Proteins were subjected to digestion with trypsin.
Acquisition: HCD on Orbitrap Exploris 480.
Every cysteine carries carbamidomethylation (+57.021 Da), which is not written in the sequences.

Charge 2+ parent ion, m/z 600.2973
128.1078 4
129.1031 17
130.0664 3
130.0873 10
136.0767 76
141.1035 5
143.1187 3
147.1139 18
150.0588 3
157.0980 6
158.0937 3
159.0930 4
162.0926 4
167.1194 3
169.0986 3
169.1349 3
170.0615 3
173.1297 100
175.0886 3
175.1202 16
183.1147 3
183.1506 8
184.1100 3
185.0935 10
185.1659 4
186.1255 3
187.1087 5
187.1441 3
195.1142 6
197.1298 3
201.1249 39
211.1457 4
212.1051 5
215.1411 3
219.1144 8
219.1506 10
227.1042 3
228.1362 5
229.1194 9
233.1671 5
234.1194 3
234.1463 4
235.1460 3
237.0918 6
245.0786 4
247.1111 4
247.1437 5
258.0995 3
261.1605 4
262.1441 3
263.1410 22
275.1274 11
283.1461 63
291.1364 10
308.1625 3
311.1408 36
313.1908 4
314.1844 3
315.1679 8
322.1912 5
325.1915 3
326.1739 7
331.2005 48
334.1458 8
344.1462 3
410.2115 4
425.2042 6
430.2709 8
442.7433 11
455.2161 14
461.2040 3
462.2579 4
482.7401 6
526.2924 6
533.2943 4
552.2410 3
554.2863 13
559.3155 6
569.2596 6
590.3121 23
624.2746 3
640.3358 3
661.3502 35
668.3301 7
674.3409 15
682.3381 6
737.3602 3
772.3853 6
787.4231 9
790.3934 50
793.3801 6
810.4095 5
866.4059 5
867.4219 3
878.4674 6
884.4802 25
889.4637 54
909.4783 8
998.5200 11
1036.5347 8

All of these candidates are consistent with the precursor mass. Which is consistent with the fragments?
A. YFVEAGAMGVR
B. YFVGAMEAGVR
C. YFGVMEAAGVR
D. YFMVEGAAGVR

A, YFVEAGAMGVR. Match counts for b and y ions: 10 for A, 6 for B, 4 for C and 4 for D.

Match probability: 90%
Annotated peaks: imm Y (136.0767); y1-NH3 (158.0937); y1 (175.1202); a2 (283.1461); b2 (311.1408); y3-NH3 (314.1844); b3 (410.2115); y4 (462.2579); y5 (533.2943); y6 (590.3121); y7 (661.3502); y8-H2O (772.3853); y8 (790.3934); y9 (889.4637); y10 (1036.5347)
Likely co-fragmented peptide: SINPLDEVPSK [z=2] - y1 (147.1139); b2 (201.1249); y2 (234.1463); b3 (315.1679); y3 (331.2005); y4 (430.2709); y5 (559.3155); b6 (640.3358); y6 (674.3409); y7 (787.4231); y8 (884.4802); y9 (998.5200)